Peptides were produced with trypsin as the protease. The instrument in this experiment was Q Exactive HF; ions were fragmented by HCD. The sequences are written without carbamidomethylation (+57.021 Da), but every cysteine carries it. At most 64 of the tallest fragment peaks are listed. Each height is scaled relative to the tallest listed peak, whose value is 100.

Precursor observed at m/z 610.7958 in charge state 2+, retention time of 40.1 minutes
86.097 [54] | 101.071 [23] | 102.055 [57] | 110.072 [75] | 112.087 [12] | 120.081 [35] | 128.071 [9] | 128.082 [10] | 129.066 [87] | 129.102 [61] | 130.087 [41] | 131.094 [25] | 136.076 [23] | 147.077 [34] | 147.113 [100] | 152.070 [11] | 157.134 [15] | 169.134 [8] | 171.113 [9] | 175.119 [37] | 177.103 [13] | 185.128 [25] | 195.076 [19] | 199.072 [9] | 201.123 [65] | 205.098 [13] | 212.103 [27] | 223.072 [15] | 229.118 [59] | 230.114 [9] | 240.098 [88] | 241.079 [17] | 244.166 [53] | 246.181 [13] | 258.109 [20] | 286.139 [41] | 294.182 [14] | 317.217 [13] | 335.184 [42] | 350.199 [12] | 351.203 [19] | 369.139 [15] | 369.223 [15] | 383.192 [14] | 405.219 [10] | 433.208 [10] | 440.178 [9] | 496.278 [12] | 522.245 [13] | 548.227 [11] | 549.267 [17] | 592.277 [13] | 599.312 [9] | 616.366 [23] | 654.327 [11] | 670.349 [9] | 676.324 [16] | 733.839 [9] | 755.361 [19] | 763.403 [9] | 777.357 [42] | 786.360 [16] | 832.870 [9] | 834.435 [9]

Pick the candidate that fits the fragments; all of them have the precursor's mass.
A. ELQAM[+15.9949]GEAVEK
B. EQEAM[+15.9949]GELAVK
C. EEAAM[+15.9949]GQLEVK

Answer: B, EQEAM[+15.9949]GELAVK. For the b and y ions, the match counts are 1 for A, 7 for B and 3 for C.

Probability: 99%
Ion assignments:
147.113: y1
240.098: b2-H2O
129.102: y1-H2O
102.055: a1
86.097: Imm-L/I
130.087: y1-NH3
101.071: Imm-Q
616.366: y6
258.109: b2
241.079: b2-NH3
369.139: b3-H2O
246.181: y2
317.217: y3
230.114: a2
763.403: y7
834.435: y8
440.178: b4-H2O